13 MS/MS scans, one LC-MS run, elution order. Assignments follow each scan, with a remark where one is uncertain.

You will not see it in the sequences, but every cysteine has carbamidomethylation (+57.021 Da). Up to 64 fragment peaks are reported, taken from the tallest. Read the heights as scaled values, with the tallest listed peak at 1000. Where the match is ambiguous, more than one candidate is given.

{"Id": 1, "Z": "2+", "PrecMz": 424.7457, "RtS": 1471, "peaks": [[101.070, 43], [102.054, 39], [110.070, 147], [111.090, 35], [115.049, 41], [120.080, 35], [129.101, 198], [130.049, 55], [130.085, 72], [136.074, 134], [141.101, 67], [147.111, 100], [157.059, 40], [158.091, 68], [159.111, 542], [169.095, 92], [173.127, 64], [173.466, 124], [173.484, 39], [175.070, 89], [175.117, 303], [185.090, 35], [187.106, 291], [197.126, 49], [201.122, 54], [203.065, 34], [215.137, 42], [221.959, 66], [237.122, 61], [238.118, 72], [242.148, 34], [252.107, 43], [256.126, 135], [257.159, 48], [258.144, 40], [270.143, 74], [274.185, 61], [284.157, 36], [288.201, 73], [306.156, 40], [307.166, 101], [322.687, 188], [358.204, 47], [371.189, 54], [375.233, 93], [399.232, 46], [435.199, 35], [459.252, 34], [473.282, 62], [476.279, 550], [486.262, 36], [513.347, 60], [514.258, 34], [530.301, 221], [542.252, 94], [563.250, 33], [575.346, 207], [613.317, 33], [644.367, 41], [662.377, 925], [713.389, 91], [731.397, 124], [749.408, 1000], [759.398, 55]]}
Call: VSSVTTVR
Assignment confidence: 0.99
Bond coverage: 7 of 7
Marked peaks: internal SS-H2O at 157.059, y1-NH3 at 158.091, a2 at 159.111, b2-H2O at 169.095, internal VT-CO at 173.127, internal SS at 175.070, y1 at 175.117, b2 at 187.106, internal VT at 201.122, b3-H2O at 256.126, y2-NH3 at 257.159, y2 at 274.185, y6-H2O(2+) at 322.687, y3-NH3 at 358.204, y3 at 375.233, y4-NH3 at 459.252, y4 at 476.279, y5 at 575.346, y6-H2O at 644.367, y6 at 662.377, y7-H2O at 731.397, y7 at 749.408

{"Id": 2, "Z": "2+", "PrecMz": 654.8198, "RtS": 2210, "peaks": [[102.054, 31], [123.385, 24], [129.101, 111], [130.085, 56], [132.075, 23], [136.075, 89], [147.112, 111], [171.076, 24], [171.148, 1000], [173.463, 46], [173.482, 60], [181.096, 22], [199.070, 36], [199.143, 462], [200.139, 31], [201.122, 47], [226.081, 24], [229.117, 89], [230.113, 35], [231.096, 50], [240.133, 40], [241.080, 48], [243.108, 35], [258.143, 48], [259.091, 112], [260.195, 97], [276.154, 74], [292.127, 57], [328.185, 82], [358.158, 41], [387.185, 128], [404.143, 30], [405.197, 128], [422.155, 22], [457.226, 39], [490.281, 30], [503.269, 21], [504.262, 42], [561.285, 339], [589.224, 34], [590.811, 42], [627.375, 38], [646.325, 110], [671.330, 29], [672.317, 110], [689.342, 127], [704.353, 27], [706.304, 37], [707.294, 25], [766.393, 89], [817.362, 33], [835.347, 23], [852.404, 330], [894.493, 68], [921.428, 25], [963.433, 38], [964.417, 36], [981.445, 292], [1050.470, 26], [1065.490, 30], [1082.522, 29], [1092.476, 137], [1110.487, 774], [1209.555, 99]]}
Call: VVEEYQGVEEK
Assignment confidence: 0.99
Bond coverage: 10 of 10
Marked peaks: imm(E) at 102.054, y1-H2O at 129.101, y1-NH3 at 130.085, imm(Y) at 136.075, y1 at 147.112, a2 at 171.148, b2 at 199.143, internal VE-CO at 201.122, internal VE at 229.117, internal EE-CO at 231.096, internal EE-H2O at 241.080, y2-H2O at 258.143, internal EE at 259.091, y2 at 276.154, internal YQ at 292.127, b3 at 328.185, internal VEE at 358.158, y3-H2O at 387.185, internal EEY-H2O at 404.143, y3 at 405.197, internal EEY at 422.155, b4 at 457.226, y4 at 504.262, y5 at 561.285, y6-H2O at 671.330, y6-NH3 at 672.317, y6 at 689.342, y7 at 852.404, y8-H2O at 963.433, y8-NH3 at 964.417, y8 at 981.445, y9-H2O at 1092.476, y9 at 1110.487, y10 at 1209.555
Likely also present: ESAQKFETELK/2 at m/z 655.33, with y2 at 260.195, y4 at 490.281, y6 at 766.393, y7 at 894.493, b8 at 921.428, b9 at 1050.470

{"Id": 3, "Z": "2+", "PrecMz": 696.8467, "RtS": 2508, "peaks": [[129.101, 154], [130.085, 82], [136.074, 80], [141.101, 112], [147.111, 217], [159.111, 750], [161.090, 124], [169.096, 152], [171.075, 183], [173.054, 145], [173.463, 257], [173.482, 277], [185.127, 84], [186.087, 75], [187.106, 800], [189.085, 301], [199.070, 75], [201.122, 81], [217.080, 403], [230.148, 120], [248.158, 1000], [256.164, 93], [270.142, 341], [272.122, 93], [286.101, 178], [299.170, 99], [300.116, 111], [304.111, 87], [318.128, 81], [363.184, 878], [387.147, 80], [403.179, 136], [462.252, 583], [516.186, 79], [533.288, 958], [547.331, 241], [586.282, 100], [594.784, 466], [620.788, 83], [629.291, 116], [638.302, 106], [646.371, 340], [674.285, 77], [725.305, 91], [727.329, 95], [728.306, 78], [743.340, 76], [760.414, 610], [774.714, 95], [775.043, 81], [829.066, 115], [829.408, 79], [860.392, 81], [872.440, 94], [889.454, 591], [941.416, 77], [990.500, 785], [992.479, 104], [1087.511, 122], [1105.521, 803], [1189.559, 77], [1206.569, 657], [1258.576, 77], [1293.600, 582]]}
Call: VSTDTENLAVDTK
Assignment confidence: 0.99
Bond coverage: 12 of 12
Marked peaks: y1-H2O at 129.101, y1-NH3 at 130.085, y1 at 147.111, a2 at 159.111, internal ST-CO at 161.090, b2-H2O at 169.096, internal ST-H2O at 171.075, internal LA at 185.127, b2 at 187.106, internal ST at 189.085, internal TD-H2O at 199.070, internal TD at 217.080, y2-H2O at 230.148, y2 at 248.158, b3-H2O at 270.142, internal STD-H2O at 286.101, internal NLA at 299.170, internal TDT-H2O at 300.116, internal STD at 304.111, internal TDT at 318.128, y3 at 363.184, b4 at 403.179, y4 at 462.252, y5 at 533.288, y11-H2O(2+) at 594.784, y12-H2O(2+) at 638.302, y6 at 646.371, y7 at 760.414, b8 at 860.392, y8 at 889.454, y9 at 990.500, y10-H2O at 1087.511, y10 at 1105.521, y11 at 1206.569, y12 at 1293.600

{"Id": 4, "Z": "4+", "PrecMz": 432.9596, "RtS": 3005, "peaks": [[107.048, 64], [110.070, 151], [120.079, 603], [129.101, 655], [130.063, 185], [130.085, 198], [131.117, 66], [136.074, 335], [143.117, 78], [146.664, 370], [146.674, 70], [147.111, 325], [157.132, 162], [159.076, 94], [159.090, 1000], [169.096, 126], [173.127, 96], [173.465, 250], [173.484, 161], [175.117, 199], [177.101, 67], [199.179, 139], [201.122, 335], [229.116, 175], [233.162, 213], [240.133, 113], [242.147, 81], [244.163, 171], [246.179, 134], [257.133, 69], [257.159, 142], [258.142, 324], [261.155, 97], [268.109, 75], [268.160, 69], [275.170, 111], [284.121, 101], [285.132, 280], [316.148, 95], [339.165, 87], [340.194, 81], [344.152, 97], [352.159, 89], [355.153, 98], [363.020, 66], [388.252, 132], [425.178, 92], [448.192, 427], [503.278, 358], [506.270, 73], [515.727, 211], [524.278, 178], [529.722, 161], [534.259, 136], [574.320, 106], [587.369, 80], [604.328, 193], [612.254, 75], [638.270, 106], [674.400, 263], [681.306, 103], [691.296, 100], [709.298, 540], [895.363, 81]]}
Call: FHTADHWYPADLQK
Assignment confidence: 0.99
Bond coverage: 9 of 13
Marked peaks: imm(H) at 110.070, imm(F) at 120.079, y1-H2O at 129.101, y1-NH3 at 130.085, imm(Y) at 136.074, y1 at 147.111, imm(W) at 159.090, internal PA at 169.096, internal DL-CO at 201.122, internal DL at 229.116, internal LQ at 242.147, y2-H2O at 257.159, y2-NH3 at 258.142, y2 at 275.170, internal PAD at 284.121, b2 at 285.132, b6(2+) at 355.153, y3 at 388.252, internal HTAD at 425.178, b7(2+) at 448.192, y4 at 503.278, b8(2+) at 529.722, y5 at 574.320, a6 at 681.306, b6 at 709.298

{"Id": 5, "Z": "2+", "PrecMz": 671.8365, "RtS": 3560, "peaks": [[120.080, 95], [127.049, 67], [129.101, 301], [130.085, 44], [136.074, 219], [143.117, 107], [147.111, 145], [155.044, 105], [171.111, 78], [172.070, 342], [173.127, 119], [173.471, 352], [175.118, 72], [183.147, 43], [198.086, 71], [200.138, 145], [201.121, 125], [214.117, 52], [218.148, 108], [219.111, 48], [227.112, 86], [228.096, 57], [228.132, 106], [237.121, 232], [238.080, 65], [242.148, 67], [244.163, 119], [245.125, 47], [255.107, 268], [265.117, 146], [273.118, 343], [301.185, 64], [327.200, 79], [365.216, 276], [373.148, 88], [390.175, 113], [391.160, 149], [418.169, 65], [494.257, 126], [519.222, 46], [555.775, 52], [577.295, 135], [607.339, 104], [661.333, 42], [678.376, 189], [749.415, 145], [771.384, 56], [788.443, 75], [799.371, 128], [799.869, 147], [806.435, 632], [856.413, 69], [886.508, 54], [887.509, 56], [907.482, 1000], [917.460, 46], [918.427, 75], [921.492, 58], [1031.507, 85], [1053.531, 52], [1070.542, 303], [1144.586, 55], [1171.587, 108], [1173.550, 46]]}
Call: GNTYTGAALEFAK
Assignment confidence: 0.99
Bond coverage: 11 of 12
Marked peaks: imm(F) at 120.080, y1-H2O at 129.101, y1-NH3 at 130.085, imm(Y) at 136.074, y1 at 147.111, b2-NH3 at 155.044, b2 at 172.070, y2-H2O at 200.138, y2-NH3 at 201.121, y2 at 218.148, internal FA at 219.111, internal TY-CO at 237.121, a3 at 245.125, b3-H2O at 255.107, internal TY at 265.117, b3 at 273.118, y3 at 365.216, b4-H2O at 418.169, y4 at 494.257, y11-H2O(2+) at 577.295, y5 at 607.339, y6 at 678.376, y7 at 749.415, y8 at 806.435, y9 at 907.482, y10 at 1070.542, y11 at 1171.587

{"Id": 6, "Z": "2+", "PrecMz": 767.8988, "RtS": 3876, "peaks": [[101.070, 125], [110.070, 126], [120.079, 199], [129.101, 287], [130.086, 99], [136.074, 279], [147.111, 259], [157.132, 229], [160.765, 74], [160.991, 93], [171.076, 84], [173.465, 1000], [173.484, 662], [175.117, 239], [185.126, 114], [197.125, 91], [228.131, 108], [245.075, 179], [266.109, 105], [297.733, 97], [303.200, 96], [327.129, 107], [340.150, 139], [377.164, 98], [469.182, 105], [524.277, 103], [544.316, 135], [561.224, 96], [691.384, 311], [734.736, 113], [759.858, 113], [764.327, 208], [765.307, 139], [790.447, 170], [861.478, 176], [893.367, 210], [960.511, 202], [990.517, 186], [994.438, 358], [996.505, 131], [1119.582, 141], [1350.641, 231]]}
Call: ALGSSEEAVFLQQR
Assignment confidence: 0.99
Bond coverage: 8 of 13
Marked peaks: imm(Q) at 101.070, imm(F) at 120.079, a2 at 157.132, y1 at 175.117, b2 at 185.126, y4 at 544.316, y5 at 691.384, y6 at 790.447, y7 at 861.478, y8 at 990.517, y9 at 1119.582, y12 at 1350.641

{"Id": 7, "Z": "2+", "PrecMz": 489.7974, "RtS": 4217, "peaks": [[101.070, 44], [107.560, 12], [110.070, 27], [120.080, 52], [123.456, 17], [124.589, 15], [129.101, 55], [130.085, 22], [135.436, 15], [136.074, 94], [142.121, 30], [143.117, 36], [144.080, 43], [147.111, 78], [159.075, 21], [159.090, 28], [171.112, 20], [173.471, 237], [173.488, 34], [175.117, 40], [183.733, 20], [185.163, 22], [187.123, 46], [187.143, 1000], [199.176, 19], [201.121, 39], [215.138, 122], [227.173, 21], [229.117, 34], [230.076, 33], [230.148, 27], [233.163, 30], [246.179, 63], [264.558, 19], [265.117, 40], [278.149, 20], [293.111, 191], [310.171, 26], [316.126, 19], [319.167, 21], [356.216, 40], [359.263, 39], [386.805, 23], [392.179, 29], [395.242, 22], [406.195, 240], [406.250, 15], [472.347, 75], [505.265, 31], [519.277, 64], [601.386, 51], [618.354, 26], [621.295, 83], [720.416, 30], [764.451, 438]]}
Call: TIYELLVK
Assignment confidence: 0.99
Bond coverage: 6 of 7
Marked peaks: y1-H2O at 129.101, y1-NH3 at 130.085, imm(Y) at 136.074, y1 at 147.111, a2 at 187.143, b2 at 215.138, internal LL at 227.173, y2 at 246.179, internal YE-CO at 265.117, internal YE at 293.111, internal ELL at 356.216, y3 at 359.263, internal IYE at 406.195, y4 at 472.347, internal IYEL at 519.277, y5 at 601.386, y6 at 764.451

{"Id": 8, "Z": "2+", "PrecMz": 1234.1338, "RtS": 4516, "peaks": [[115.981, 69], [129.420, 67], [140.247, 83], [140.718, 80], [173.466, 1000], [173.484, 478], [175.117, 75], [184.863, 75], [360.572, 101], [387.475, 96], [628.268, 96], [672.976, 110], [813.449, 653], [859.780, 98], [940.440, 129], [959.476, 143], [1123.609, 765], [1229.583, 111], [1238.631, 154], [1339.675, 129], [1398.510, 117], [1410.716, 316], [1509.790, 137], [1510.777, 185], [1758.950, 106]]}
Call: EALLGTCNVVATDPNVPNVQVTR
Assignment confidence: 0.90
Bond coverage: 7 of 22
Marked peaks: y1 at 175.117, y7 at 813.449, b9-H2O at 940.440, y10 at 1123.609, y11 at 1238.631, y12 at 1339.675, y13 at 1410.716, y14 at 1509.790

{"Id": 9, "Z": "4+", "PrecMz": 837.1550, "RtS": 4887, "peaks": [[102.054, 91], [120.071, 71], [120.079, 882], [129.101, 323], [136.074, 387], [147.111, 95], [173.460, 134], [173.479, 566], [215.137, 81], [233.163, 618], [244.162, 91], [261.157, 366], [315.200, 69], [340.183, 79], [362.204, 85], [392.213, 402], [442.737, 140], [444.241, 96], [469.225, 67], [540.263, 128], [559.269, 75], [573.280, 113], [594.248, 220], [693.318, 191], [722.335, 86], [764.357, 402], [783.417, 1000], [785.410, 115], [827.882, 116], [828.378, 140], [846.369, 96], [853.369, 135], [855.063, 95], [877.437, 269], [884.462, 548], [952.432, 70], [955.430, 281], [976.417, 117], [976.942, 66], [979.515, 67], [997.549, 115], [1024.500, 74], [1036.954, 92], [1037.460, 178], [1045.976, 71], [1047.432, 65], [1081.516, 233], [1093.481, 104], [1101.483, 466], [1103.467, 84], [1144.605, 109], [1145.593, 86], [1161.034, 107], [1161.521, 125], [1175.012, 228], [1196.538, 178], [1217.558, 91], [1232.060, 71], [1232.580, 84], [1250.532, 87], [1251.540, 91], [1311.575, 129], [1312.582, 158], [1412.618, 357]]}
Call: IDKSDYMVGSYGPRPNEYEFLTPLEEAPK
Assignment confidence: 0.99
Bond coverage: 15 of 28
Marked peaks: imm(E) at 102.054, imm(F) at 120.079, y1-H2O at 129.101, imm(Y) at 136.074, y1 at 147.111, internal LT at 215.137, internal FL-CO at 233.163, y2 at 244.162, internal FL at 261.157, y3 at 315.200, b3-NH3 at 340.183, internal FLT at 362.204, y7(2+) at 392.213, y8(2+) at 442.737, b4 at 444.241, internal PLEE at 469.225, internal PLEEA at 540.263, b5 at 559.269, y5 at 573.280, b6 at 722.335, y7 at 783.417, b7 at 853.369, b22(3+) at 855.063, y8 at 884.462, b8 at 952.432, b17(2+) at 955.430, y9 at 997.549, b18(2+) at 1036.954, b18(2+)+i at 1037.460, b19(2+) at 1101.483, y10 at 1144.605, b20(2+) at 1175.012

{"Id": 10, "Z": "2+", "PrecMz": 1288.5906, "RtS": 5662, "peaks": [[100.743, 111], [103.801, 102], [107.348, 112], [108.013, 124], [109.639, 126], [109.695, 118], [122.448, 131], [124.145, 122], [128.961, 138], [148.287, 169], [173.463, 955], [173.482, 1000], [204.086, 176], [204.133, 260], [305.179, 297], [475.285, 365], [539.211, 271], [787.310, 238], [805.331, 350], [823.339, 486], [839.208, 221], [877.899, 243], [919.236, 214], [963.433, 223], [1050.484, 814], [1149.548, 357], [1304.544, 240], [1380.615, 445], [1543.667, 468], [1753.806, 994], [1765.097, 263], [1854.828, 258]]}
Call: TSEEGAFTPIYCAVSEETEGITGK
Assignment confidence: 0.90
Bond coverage: 8 of 23
Marked peaks: y2 at 204.133, y3 at 305.179, y5 at 475.285, b8-H2O at 805.331, b8 at 823.339, y10 at 1050.484, y11 at 1149.548, y13 at 1380.615, y14 at 1543.667, y16 at 1753.806

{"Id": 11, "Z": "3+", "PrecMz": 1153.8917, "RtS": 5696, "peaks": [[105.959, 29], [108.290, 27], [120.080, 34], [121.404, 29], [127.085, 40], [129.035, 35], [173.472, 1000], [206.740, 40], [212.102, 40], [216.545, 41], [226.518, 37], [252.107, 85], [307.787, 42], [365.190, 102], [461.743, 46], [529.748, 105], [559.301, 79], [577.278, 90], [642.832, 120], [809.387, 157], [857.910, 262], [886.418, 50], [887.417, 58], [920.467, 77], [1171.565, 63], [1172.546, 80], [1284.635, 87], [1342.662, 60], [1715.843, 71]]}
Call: NHLPPPADDTLILMCGPPPMIQFACNPSLDK
Assignment confidence: 0.90
Bond coverage: 9 of 30
Marked peaks: imm(F) at 120.080, internal NP at 212.102, b2 at 252.107, b3 at 365.190, b10(2+) at 529.748, b5 at 559.301, b11-H2O(2+) at 577.278, b12(2+) at 642.832, y14(2+) at 809.387, y15(2+) at 857.910, y16(2+) at 886.418, b11 at 1171.565, b12 at 1284.635

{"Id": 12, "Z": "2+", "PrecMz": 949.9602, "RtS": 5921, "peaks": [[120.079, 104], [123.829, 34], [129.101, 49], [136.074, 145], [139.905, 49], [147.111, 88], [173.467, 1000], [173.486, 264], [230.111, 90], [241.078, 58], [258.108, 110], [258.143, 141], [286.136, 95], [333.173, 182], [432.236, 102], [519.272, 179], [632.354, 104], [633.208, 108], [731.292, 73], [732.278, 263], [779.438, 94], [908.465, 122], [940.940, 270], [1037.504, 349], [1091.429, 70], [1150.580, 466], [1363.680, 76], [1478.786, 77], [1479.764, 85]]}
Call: QEYDNVIEEFLSVGEK
Assignment confidence: 0.90
Bond coverage: 9 of 15
Marked peaks: imm(F) at 120.079, y1-H2O at 129.101, imm(Y) at 136.074, y1 at 147.111, a2 at 230.111, b2-NH3 at 241.078, b2 at 258.108, y2-H2O at 258.143, internal VGE at 286.136, y3 at 333.173, y4 at 432.236, y5 at 519.272, y6 at 632.354, b5-NH3 at 633.208, b6-H2O at 731.292, b6-NH3 at 732.278, y8 at 908.465, precursor-H2O(2+) at 940.940, y9 at 1037.504, y10 at 1150.580

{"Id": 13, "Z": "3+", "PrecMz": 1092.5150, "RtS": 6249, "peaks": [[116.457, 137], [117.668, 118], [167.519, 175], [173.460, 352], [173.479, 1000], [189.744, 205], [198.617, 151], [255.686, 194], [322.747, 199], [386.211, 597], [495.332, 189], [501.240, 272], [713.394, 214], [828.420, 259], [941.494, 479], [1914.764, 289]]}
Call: SLGYDLPMVEEGEPDPEFESILDIVDPNR
Assignment confidence: 0.60
Marked peaks: y3 at 386.211, y4 at 501.240, y6 at 713.394, y7 at 828.420, y8 at 941.494

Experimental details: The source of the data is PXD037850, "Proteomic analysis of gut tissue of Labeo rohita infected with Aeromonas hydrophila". Organism: Labeo rohita. Recorded for this sample: material: intestine tissue; treatment: vehicle (PBS injection); time: 48 hours post infection. The proteins were cleaved with trypsin. Acquisition details: instrument Orbitrap Fusion, fragmentation HCD.